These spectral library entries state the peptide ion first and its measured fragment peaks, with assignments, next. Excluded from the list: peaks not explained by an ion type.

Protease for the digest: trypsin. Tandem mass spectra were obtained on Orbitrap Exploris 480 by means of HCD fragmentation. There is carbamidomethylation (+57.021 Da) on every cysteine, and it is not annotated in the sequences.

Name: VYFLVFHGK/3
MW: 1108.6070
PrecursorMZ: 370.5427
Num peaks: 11
120.080 86 imm F
136.075 100 imm Y
204.132 14 y2
235.143 39 a2
283.141 42 int YF-28
285.134 10 int FH
311.137 15 int YF
341.192 32 y3
488.261 23 y4
587.325 43 y5
700.413 32 y6
Reliability: very high

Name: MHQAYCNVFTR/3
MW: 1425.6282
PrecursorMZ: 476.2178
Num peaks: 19
120.080 33 imm F
133.042 42 imm C(cam)
136.074 85 imm Y
175.117 33 y1
259.138 8 y2-17
269.103 23 b2
275.078 9 int CN
276.164 36 y2
397.162 25 b3
423.232 100 y3
468.196 35 b4
522.302 20 y4
619.316 18 y5-17
631.260 28 b5
636.338 26 y5
779.337 15 y6-17
791.295 8 b6
796.376 11 y6
905.335 10 b7
Reliability: very high

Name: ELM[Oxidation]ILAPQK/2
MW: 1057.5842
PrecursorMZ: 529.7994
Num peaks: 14
129.102 41 y1-18
147.112 26 y1
157.132 13 int LA-28
185.128 12 int LA
215.138 100 a2
226.118 26 int PQ
243.132 72 b2
258.144 18 y2-17
372.157 71 b3-18
372.222 71 y3
443.258 28 y4
556.342 34 y5
669.421 31 y6
816.461 26 y7
Reliability: very high

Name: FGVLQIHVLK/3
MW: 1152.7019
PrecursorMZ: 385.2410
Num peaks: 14
120.080 100 imm F
129.101 33 y1-18
130.086 7 y1-17
147.112 7 y1
157.096 6 int GV
177.100 4 a2
205.095 7 b2
260.195 6 y2
350.216 5 int IHV
425.778 9 y7^2
496.320 5 y4
609.404 9 y5
737.460 12 y6
850.550 7 y7
Reliability: very high

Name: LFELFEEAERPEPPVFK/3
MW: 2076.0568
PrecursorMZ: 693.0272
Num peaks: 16
120.080 85 imm F
129.101 31 y1-18
147.112 40 y1
233.163 100 a2
261.158 63 b2
277.116 21 int FE
294.179 29 y2
390.202 31 b3
587.352 22 y5
649.826 18 y11^2
714.350 32 y12^2
787.903 30 y13^2
788.400 44 y13^2 isotope
844.438 53 y14^2
908.947 52 y15^2
982.492 18 y16^2
Reliability: very high